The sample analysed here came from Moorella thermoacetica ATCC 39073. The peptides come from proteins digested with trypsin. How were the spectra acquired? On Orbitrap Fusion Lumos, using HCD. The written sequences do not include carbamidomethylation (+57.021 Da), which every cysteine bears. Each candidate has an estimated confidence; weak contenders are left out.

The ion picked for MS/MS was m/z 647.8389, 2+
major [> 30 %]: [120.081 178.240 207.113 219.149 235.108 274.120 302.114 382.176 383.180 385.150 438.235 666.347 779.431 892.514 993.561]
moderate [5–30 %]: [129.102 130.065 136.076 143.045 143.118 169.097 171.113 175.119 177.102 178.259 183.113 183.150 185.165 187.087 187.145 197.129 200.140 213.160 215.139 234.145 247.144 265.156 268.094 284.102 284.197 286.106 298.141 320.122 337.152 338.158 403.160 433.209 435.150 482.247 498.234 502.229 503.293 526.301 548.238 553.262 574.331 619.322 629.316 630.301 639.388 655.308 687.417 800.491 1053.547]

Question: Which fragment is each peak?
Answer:
y_2 +SK	234.15
y_4 +GF	438.24
y_5 +D	553.26
y_6 +L	666.35
y_7 +I	779.43
y_8 +I	892.51
y_9 +T	993.56
b_2 +DW	302.11
b_3 +T	403.16
y_1-H2O	129.10
b_2-H2O	284.10
b_3-H2O	385.15
b_4-H2O	498.23
a_2	274.12
int DGF	320.12
int LDGF	433.21
imm F	120.08

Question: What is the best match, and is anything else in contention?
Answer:
  DWTIILDGFSK: 0.99

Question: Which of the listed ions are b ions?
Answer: b2 and b3.